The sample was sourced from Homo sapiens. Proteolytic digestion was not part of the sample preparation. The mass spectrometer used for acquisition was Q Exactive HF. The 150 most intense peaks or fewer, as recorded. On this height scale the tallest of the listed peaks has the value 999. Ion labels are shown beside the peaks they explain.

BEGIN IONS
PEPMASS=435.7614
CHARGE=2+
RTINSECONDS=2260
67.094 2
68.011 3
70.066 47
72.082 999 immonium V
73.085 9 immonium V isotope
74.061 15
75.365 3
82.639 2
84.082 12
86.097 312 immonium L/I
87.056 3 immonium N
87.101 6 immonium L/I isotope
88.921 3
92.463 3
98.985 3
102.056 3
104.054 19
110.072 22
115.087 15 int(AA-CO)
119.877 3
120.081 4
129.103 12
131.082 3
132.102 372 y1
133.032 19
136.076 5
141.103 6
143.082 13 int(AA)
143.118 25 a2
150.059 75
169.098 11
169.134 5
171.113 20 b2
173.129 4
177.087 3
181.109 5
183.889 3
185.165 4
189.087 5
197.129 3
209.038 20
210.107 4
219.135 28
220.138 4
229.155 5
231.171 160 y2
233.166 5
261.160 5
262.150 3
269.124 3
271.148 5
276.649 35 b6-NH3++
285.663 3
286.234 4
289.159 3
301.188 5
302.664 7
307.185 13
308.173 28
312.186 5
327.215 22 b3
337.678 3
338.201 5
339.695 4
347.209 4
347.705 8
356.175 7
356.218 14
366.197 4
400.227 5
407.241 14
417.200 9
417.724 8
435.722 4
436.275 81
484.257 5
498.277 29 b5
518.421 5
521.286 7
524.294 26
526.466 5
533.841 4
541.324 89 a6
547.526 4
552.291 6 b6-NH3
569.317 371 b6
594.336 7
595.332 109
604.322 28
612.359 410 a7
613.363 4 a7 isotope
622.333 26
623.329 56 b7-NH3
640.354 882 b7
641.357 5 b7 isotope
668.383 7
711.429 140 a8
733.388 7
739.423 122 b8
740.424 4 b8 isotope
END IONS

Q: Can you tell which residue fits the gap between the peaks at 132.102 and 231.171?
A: A residue mass of 99.068, that of valine (V), matches the observed gap of 99.069.

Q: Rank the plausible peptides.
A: AVRGNAAVL
How sure: 0.99